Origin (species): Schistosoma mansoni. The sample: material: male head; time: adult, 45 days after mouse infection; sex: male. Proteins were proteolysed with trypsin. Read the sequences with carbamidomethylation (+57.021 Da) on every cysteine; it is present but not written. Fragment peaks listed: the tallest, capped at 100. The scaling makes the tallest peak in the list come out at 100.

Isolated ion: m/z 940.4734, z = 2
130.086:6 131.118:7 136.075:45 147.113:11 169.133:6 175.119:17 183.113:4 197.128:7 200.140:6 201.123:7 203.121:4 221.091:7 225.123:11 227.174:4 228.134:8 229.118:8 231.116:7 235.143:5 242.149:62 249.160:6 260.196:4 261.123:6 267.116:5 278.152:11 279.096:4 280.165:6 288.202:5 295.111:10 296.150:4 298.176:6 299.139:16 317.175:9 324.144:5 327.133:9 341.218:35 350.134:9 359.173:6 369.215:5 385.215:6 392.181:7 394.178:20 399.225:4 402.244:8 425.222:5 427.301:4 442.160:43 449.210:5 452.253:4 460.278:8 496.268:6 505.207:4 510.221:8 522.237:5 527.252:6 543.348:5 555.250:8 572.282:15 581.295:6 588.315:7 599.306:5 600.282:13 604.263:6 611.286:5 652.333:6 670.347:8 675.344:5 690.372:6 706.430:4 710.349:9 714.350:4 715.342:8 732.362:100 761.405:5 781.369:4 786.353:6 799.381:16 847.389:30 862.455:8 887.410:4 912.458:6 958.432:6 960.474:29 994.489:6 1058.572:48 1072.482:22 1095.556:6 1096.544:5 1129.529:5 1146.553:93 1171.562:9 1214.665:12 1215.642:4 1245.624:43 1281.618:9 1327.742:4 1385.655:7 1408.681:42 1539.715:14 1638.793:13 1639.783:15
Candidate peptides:
1) IQVMYVWIDGSGENLR [99%]
PTMs: none
Calculated monoisotopic mass: 1878.9298 Da
Error: +1.3 ppm
Species: Schistosoma mansoni
Residues the ladder does not order: I1-Q2, G12-E13
Annotated peaks:
* 136.075 = imm Y
* 175.119 = y1
* 200.140 = int QV-CO
* 201.123 = int ID-CO
* 203.121 = int VM-CO
* 225.123 = b2-NH3
* 228.134 = int QV
* 229.118 = int ID
* 231.116 = int VM
* 242.149 = b2
* 267.116 = int MY-CO
* 288.202 = y2
* 295.111 = int MY
* 341.218 = b3
* 359.173 = int QVM
* 385.215 = y3-NH3
* 394.178 = int VMY
* 402.244 = y3
* 522.237 = int QVMY
* 588.315 = y5
* 675.344 = y6
* 714.350 = y7-H2O
* 715.342 = y7-NH3
* 732.362 = y7
* 847.389 = y8
* 960.474 = y9
* 1129.529 = y10-NH3
* 1146.553 = y10
* 1245.624 = y11
* 1408.681 = y12
* 1539.715 = y13
* 1638.793 = y14
* 1639.783 = y14 isotope